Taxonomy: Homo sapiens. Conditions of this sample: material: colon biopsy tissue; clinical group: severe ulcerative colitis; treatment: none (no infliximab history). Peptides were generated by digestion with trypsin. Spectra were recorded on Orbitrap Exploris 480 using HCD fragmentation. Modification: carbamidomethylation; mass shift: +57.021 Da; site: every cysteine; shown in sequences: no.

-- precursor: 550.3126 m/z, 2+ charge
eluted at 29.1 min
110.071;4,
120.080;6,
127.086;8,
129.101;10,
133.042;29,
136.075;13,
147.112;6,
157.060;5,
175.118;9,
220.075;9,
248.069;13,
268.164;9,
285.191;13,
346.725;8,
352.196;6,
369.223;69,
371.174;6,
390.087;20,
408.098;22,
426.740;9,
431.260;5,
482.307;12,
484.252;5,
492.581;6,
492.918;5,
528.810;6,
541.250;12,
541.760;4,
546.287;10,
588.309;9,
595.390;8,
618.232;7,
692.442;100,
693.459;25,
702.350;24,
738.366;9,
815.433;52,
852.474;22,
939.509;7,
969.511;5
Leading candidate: IK(carb)LNGLENR (0.85)
Modifications: carbamylation on K2
Formula: C46H82N16O15
Precursor mass error: -3.6 ppm
Share of listed intensity explained: 20%
Bond coverage: 4 of 8
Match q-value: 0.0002
Residues whose order the peaks leave open: I1-K2, G5-N8
Assigned peaks:
y1: 175.118
y5: 588.309
y6: 702.350
y7: 815.433
b2: 285.191
y8-NH3: 969.511
b2-NH3: 268.164